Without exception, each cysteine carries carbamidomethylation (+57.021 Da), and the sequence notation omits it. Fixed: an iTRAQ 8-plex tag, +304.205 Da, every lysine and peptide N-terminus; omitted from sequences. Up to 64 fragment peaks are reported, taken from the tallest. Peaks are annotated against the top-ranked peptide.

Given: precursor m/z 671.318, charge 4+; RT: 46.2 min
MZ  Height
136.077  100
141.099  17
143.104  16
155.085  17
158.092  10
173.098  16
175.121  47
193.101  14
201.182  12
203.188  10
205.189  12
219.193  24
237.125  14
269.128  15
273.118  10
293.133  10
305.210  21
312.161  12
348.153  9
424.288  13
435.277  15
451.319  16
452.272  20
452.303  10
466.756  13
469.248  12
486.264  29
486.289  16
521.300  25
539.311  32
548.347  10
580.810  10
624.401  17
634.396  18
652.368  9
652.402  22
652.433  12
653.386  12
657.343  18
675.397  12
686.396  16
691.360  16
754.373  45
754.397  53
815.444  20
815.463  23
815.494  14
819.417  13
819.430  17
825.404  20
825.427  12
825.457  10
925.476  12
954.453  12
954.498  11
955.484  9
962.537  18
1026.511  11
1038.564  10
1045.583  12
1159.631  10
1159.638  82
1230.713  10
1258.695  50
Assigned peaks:
175.121  y1
486.264  y4
657.343  y6
754.373  y7
825.427  y8
954.453  y9
452.272  b1
539.311  b2
652.402  b3
815.463  b4
962.537  b5
158.092  y1-17
273.118  y2-17
469.248  y4-17
521.300  b2-18
634.396  b3-18
424.288  a1
624.401  a3
136.077  Imm-Y
Top candidate: FSLYFMGYENTAEAPGNPVDR
P(correct): 99%
Other candidates: none
Chemical formula: C114[13C]7H176N29[15N]O37S; Matched intensity: 39%; Bonds covered: 11 of 20; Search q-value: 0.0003

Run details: Sampled organism(s): Arachis hypogaea. Sample conditions: run type: fraction series; material: shell; extract: high-pH reversed-phase peptide fraction; itraq channels: mixed treatment conditions. The proteins underwent trypsin digestion. The spectra were recorded on TripleTOF 5600.